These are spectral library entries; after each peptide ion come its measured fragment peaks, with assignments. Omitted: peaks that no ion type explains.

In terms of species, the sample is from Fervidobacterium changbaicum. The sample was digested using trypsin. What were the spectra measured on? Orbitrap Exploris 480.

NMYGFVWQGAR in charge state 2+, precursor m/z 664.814
[120.081, 282] <imm F>
[136.075, 533] <imm Y>
[175.119, 171] <y1>
[218.096, 706] <a2>
[246.091, 265] <b2>
[303.176, 118] <y3>
[617.317, 380] <y5>
[716.388, 274] <y6>
[863.456, 269] <y7>
[920.475, 874] <y8>
[1083.541, 1000] <y9>
Match confidence: 99%

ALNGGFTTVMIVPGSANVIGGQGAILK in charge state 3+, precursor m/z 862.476
[120.080, 50] <imm F>
[129.102, 68] <y1-H2O>
[130.086, 67] <y1-NH3>
[147.113, 165] <y1>
[155.081, 108] <int PG>
[157.133, 162] <a2>
[185.128, 94] <b2>
[186.088, 58] <int AN>
[186.123, 58] <int NV-CO>
[214.118, 85] <int NV>
[224.103, 96] <int PGS-H2O>
[229.093, 36] <int NGG>
[242.113, 148] <int PGS>
[242.149, 44] <int GAI>
[245.133, 45] <int MI>
[260.197, 156] <y2>
[285.155, 65] <int LNG>
[299.171, 51] <b3>
[313.150, 136] <int PGSA>
[356.193, 47] <b4>
[373.280, 89] <y3>
[427.192, 364] <int PGSAN>
[444.316, 41] <y4>
[501.337, 110] <y5>
[526.261, 452] <int PGSANV>
[644.303, 38] <b7-NH3>
[661.325, 45] <b7>
[682.390, 39] <y15-H2O^2>
[682.885, 74] <y15-NH3^2>
[686.420, 181] <y7>
[691.393, 515] <y15^2>
[740.929, 45] <y16^2>
[741.435, 59] <y16^2 iso1>
[743.440, 874] <y8>
[762.383, 62] <b8>
[843.435, 202] <b9-H2O>
[856.525, 1000] <y9>
[955.594, 162] <y10>
[974.474, 136] <b10-H2O>
[975.468, 147] <b10-NH3>
[992.486, 284] <b10>
[1069.633, 221] <y11>
[1087.566, 80] <b11-H2O>
[1105.569, 147] <b11>
[1140.673, 64] <y12>
[1186.624, 50] <b12-H2O>
[1187.617, 58] <b12-NH3>
[1204.638, 93] <b12>
[1227.708, 56] <y13>
[1284.730, 95] <y14>
[1363.772, 37] <y15-H2O>
[1364.759, 135] <y15-NH3>
[1381.781, 713] <y15>
Match confidence: 99%

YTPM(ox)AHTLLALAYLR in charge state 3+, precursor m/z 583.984
[136.076, 1000] <imm Y>
[175.118, 383] <y1>
[237.123, 351] <a2>
[265.119, 154] <b2>
[271.175, 75] <y2-NH3>
[451.263, 119] <y3>
[522.298, 146] <y4>
[635.384, 179] <y5>
[706.426, 299] <y6>
[711.413, 122] <y13-CH4SO^2>
[734.401, 78] <y13-H2O^2>
[743.412, 204] <y13^2>
[819.503, 203] <y7>
[932.594, 122] <y8>
[1033.632, 163] <y9>
[1241.750, 80] <y11>
Match confidence: 99%

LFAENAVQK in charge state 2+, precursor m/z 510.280
[120.081, 1000] <imm F>
[129.102, 223] <y1-H2O>
[130.086, 48] <y1-NH3>
[147.112, 91] <y1>
[233.164, 787] <a2>
[257.160, 109] <y2-H2O>
[258.144, 134] <y2-NH3>
[261.160, 244] <b2>
[275.171, 192] <y2>
[285.154, 46] <int NAV>
[315.129, 78] <int AEN>
[374.239, 103] <y3>
[386.167, 164] <int AENA>
[414.196, 35] <int ENAV>
[445.279, 50] <y4>
[559.319, 101] <y5>
[688.363, 190] <y6>
[759.398, 703] <y7>
[906.466, 214] <y8>
Match confidence: 99%

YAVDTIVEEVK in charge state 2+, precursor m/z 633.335
[129.102, 162] <y1-H2O>
[130.087, 40] <y1-NH3>
[136.075, 1000] <imm Y>
[143.117, 64] <int AV-CO>
[147.113, 98] <y1>
[171.113, 53] <int AV>
[187.108, 30] <int VD-CO>
[187.143, 21] <int TI-CO>
[189.086, 43] <int DT-CO>
[197.128, 20] <int TI-H2O>
[201.123, 23] <int VE-CO>
[207.113, 788] <a2>
[215.104, 50] <int VD>
[215.138, 17] <int TI>
[217.082, 53] <int DT>
[228.173, 23] <y2-H2O>
[229.119, 42] <int VE>
[229.154, 37] <y2-NH3>
[235.107, 694] <b2>
[246.181, 76] <y2>
[286.138, 34] <int AVD>
[298.142, 30] <int VDT-H2O>
[312.155, 45] <int DTI-H2O>
[316.150, 52] <int VDT>
[330.166, 48] <int DTI>
[334.175, 33] <b3>
[357.212, 50] <y3-H2O>
[358.161, 79] <int VEE>
[375.224, 51] <y3>
[429.232, 63] <int VDTI>
[449.203, 25] <b4>
[486.255, 28] <y4-H2O>
[504.266, 136] <y4>
[603.334, 201] <y5>
[716.418, 96] <y6>
[817.469, 192] <y7>
[914.483, 59] <y8-H2O>
[932.492, 394] <y8>
[1013.543, 36] <y9-H2O>
[1031.562, 371] <y9>
[1102.603, 114] <y10>
Match confidence: 99%